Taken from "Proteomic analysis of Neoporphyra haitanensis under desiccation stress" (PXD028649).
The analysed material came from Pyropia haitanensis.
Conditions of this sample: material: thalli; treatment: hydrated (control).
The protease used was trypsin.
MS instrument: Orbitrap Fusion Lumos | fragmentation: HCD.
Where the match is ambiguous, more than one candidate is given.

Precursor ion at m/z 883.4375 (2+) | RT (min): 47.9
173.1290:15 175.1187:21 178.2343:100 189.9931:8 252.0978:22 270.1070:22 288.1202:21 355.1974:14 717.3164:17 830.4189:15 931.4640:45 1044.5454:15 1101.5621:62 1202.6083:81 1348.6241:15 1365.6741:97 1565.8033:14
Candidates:
1. EASIYTGITISEYYR, 99%
Elemental formula: C80H120N18O27
Calculated mass: 1764.8570 Da
Precursor mass error: +1.9 ppm
Matched intensity: 73%
Bonds covered: 10 of 14
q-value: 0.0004
Source protein: Uncharacterized protein (I4F81_012465, A0ACC3CI98)
Residues: 319-333
Precursor neutral mass: 1764.860 Da
Fragment assignments: 175.1187 y1, 270.1070 b3-H2O, 288.1202 b3, 717.3164 y5, 830.4189 y6, 931.4640 y7, 1044.5454 y8, 1101.5621 y9, 1202.6083 y10, 1348.6241 y11-NH3, 1365.6741 y11, 1565.8033 y13